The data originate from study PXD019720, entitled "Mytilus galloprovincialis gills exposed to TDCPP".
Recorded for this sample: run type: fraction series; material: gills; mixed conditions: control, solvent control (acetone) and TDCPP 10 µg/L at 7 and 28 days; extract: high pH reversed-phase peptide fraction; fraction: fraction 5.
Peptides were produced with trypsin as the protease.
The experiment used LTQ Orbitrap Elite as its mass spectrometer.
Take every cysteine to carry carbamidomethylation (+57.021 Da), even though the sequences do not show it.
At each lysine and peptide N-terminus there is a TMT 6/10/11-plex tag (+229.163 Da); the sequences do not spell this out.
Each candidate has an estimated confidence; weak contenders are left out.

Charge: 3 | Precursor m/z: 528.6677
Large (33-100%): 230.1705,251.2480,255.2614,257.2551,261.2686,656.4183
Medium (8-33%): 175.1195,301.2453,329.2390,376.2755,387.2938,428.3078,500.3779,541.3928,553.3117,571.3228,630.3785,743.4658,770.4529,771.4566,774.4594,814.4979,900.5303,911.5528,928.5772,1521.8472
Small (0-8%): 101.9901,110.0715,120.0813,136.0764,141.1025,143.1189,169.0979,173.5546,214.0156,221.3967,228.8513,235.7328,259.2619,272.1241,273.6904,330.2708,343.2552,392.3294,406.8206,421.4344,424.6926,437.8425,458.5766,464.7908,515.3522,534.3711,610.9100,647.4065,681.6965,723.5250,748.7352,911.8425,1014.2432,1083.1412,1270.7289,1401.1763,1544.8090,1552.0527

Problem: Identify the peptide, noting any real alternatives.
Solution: VVLDPALDRK
How sure: 99%

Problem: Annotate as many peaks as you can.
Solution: 376.2755 = y1 | 647.4065 = y3 | 928.5772 = y6 | 464.7908 = y6++ | 329.2390 = b1 | 428.3078 = b2 | 541.3928 = b3 | 656.4183 = b4 | 515.3522 = y2-NH3 | 630.3785 = y3-NH3 | 743.4658 = y4-NH3 | 814.4979 = y5-NH3 | 911.5528 = y6-NH3 | 301.2453 = a1 | 553.3117 = int(PALDR) | 230.1705 = cleaved tag

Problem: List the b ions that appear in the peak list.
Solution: b1, b2, b3 and b4.

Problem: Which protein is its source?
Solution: Uncharacterized protein (MGAL_10B085439, A0A8B6H792), residues 305 to 314; the same sequence is also encoded elsewhere (other genes: 2).